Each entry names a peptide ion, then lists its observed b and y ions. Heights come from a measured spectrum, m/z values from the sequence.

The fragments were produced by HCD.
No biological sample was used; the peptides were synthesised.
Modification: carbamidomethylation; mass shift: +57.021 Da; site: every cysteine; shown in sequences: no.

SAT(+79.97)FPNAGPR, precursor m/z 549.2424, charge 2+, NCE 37
-----
• 159.08   7 b2
• 175.12   6 y1
• 272.17   3 y2
• 306.17   21 y6(2+)
• 329.19   5 y3
• 340.09   5 b3
• 379.70   2 y7(2+)
• 400.23   6 y4
• 514.27   10 y5
• 611.33   100 y6
• 758.39   17 y7
-----

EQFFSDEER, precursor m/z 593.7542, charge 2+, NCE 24
-----
• 175.12   4 y1
• 258.11   27 b2
• 304.16   6 y2
• 391.67   4 y6(2+)
• 405.18   8 b3
• 433.20   9 y3
• 465.20   18 y7(2+)
• 529.23   2 y8(2+)
• 548.23   22 y4
• 552.25   1 b4
• 635.26   100 y5
• 782.33   63 y6
• 929.40   76 y7
-----

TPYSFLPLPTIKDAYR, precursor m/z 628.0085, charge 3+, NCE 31
-----
• 175.12   5 y1
• 199.11   31 b2
• 326.67   3 y5(2+)
• 338.18   2 y2
• 362.17   12 b3
• 383.22   4 y6(2+)
• 409.22   15 y3
• 433.74   4 y7(2+)
• 449.20   8 b4
• 482.27   100 y8(2+)
• 524.25   18 y4
• 538.81   5 y9(2+)
• 587.33   84 y10(2+)
• 596.27   8 b5
• 643.88   29 y11(2+)
• 652.34   22 y5
• 709.36   32 b6
• 717.41   14 y12(2+)
• 760.93   35 y13(2+)
• 765.43   12 y6
• 806.41   2 b7
• 842.46   23 y14(2+)
• 866.47   12 y7
• 890.99   2 y15(2+)
• 919.49   7 b8
• 963.53   54 y8
• 1076.61   4 y9
• 1173.66   30 y10
-----

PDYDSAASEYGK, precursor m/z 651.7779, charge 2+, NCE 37
-----
• 147.11   12 y1
• 204.13   36 y2
• 213.09   100 b2
• 367.20   57 y3
• 376.15   13 b3
• 491.18   28 b4
• 496.24   14 y4
• 578.21   6 b5
• 583.27   34 y5
• 603.25   2 y11(2+)
• 649.25   4 b6
• 654.31   25 y6
• 720.28   3 b7
• 725.35   15 y7
• 807.32   1 b8
• 812.38   30 y8
• 927.41   23 y9
• 936.36   1 b9
• 1090.47   21 y10
• 1205.50   21 y11
-----

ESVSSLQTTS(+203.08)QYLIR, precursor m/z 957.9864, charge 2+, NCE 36
-----
• 175.12   100 y1
• 217.08   46 b2
• 288.20   42 y2
• 316.15   33 b3
• 401.29   51 y3
• 564.35   62 y4
• 692.41   59 y5
• 982.52   68 y6
• 1083.57   18 y7
• 1184.62   59 y8
• 1312.67   59 y9
• 1425.76   16 y10
• 1512.79   12 y11
-----

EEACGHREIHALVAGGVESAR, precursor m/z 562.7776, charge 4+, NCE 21
-----
• 175.12   4 y1
• 231.62   4 y4(2+)
• 246.16   4 y2
• 259.09   2 b2
• 281.15   11 y5(2+)
• 309.66   6 y6(2+)
• 333.19   28 y3
• 338.17   12 y7(2+)
• 373.69   13 y8(2+)
• 423.23   6 y9(2+)
• 430.86   2 b11(3+)
• 462.23   100 y4
• 468.55   11 b12(3+)
• 479.77   1 y10(2+)
• 501.58   24 b13(3+)
• 525.26   21 b14(3+)
• 544.26   17 b15(3+)
• 561.30   9 y5
• 596.29   2 b17(3+)
• 610.27   4 b10(2+)
• 618.32   17 y6
• 639.31   3 b18(3+)
• 640.33   2 y18(3+)
• 645.79   11 b11(2+)
• 664.01   14 y19(3+)
• 668.32   2 b19(3+)
• 675.34   47 y7
• 702.33   23 b12(2+)
• 707.02   2 y20(3+)
• 746.38   33 y8
• 751.86   26 b13(2+)
• 787.38   14 b14(2+)
• 815.89   12 b15(2+)
• 844.40   57 b16(2+)
• 893.94   8 b17(2+)
-----

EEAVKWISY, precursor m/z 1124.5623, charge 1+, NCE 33
-----
• 259.09   22 b2
• 269.11   3 y2
• 330.13   100 b3
• 382.20   1 y3
• 429.20   42 b4
• 557.29   12 b5
• 568.28   2 y4
• 696.37   28 y5
• 743.37   76 b6
• 795.44   3 y6
• 856.46   26 b7
• 866.48   1 y7
• 943.49   7 b8
-----

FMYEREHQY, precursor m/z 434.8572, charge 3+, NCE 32
-----
• 104.05   46 immonium M
• 182.08   54 y1
• 279.12   13 b2
• 310.14   19 y2
• 366.67   77 y5(2+)
• 431.20   42 y6(2+)
• 447.20   10 y3
• 497.22   23 b7(2+)
• 512.73   65 y7(2+)
• 576.24   4 y4
• 578.25   100 y8(2+)
• 727.32   12 b5
• 732.34   46 y5
• 856.37   10 b6
• 861.38   77 y6
• 993.42   15 b7
• 1024.45   54 y7
-----

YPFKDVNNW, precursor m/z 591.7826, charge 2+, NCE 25
-----
• 205.10   47 y1
• 261.12   19 b2
• 319.14   22 y2
• 408.19   8 b3
• 432.72   4 b7(2+)
• 433.18   7 y3
• 461.72   3 y7(2+)
• 489.74   17 b8(2+)
• 510.25   100 y8(2+)
• 532.25   1 y4
• 536.29   5 b4
• 647.28   2 y5
• 651.31   5 b5
• 750.38   12 b6
• 775.37   13 y6
• 864.43   33 b7
• 922.44   40 y7
• 978.47   45 b8
• 1019.49   24 y8
-----

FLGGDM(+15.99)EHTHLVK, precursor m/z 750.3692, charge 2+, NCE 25
-----
• 147.11   15 y1
• 246.18   15 y2
• 261.16   15 b2
• 359.27   15 y3
• 496.32   8 y4
• 591.78   15 y10(2+)
• 620.29   100 y11(2+)
• 627.78   23 b11(2+)
• 676.84   23 y12(2+)
• 677.32   54 b12(2+)
• 734.43   8 y6
• 1010.51   8 y8
• 1141.47   8 b10
• 1239.58   46 y11
• 1254.56   15 b11
• 1353.63   8 b12
-----

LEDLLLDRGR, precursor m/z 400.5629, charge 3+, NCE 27
-----
• 194.62   8 y3(2+)
• 232.14   1 y2
• 243.13   8 b2
• 252.14   1 y4(2+)
• 308.68   3 y5(2+)
• 358.16   4 b3
• 365.22   7 y6(2+)
• 388.24   5 y3
• 421.76   37 y7(2+)
• 479.28   100 y8(2+)
• 543.80   82 y9(2+)
-----

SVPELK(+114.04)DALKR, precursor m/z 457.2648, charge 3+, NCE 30
-----
• 175.12   6 y1
• 187.11   11 b2
• 244.17   6 y4(2+)
• 303.21   4 y2
• 416.30   3 y3
• 422.75   3 y6(2+)
• 479.30   20 y7(2+)
• 487.34   7 y4
• 543.82   15 y8(2+)
• 592.34   100 y9(2+)
• 602.36   9 y5
• 844.50   6 y6
• 957.58   8 y7
• 1086.63   3 y8
-----

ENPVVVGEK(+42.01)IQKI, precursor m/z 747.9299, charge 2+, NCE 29
-----
• 244.09   34 b2
• 260.20   27 y2
• 341.15   16 b3
• 388.26   13 y3
• 440.21   28 b4
• 501.34   10 y4
• 539.28   26 b5
• 626.39   49 y11(2+)
• 638.35   12 b6
• 671.45   4 y5
• 800.49   8 y6
• 857.51   94 y7
• 956.58   100 y8
• 1055.65   75 y9
• 1107.60   3 b10
• 1154.71   14 y10
• 1251.77   26 y11
-----

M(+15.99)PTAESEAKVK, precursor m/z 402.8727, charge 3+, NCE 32
-----
• 147.11   44 y1
• 223.16   41 y4(2+)
• 245.10   36 b2
• 246.18   65 y2
• 331.20   34 y6(2+)
• 346.14   7 b3
• 374.28   36 y3
• 395.72   7 y7(2+)
• 417.18   10 b4
• 445.31   100 y4
• 481.76   9 y9(2+)
• 530.29   14 y10(2+)
• 546.22   12 b5
• 574.36   29 y5
• 633.25   7 b6
• 661.39   51 y6
• 790.43   19 y7
• 861.47   20 y8
• 962.52   13 y9
-----